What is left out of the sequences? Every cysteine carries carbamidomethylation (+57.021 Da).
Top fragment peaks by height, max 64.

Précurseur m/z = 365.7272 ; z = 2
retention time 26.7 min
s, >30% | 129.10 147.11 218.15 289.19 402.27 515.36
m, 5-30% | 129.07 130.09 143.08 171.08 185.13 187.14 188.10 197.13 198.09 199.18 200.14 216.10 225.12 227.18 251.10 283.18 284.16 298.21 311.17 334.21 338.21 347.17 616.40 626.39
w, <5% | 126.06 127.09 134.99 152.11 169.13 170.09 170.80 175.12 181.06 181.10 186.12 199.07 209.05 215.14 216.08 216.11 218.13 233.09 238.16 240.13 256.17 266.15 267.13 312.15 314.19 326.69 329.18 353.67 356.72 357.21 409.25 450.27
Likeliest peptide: NTLLAAK
Assignment confidence: tentative
Competing matches: NTIIAAK (tentative)
Marked peaks (first sequence):
129.10 → y1-18
130.09 → y1-17
143.08 → int(AA)
147.11 → y1
185.13 → int(LA)
187.14 → int(TL-28)
188.10 → a2
197.13 → int(TL-18)
198.09 → b2-18
199.07 → b2-17
199.18 → int(LL-28)
200.14 → y2-18
215.14 → int(TL)
216.10 → b2
218.15 → y2
227.18 → int(LL)
256.17 → int(LAA)
289.19 → y3
298.21 → int(LLA)
311.17 → b3-18
312.15 → b3-17
329.18 → b3
356.72 → p-18^2
357.21 → p-17^2
402.27 → y4
515.36 → y5
616.40 → y6

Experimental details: Organism of origin: Homo sapiens. Peptides were produced with trypsin as the protease. Method used for fragmentation: HCD.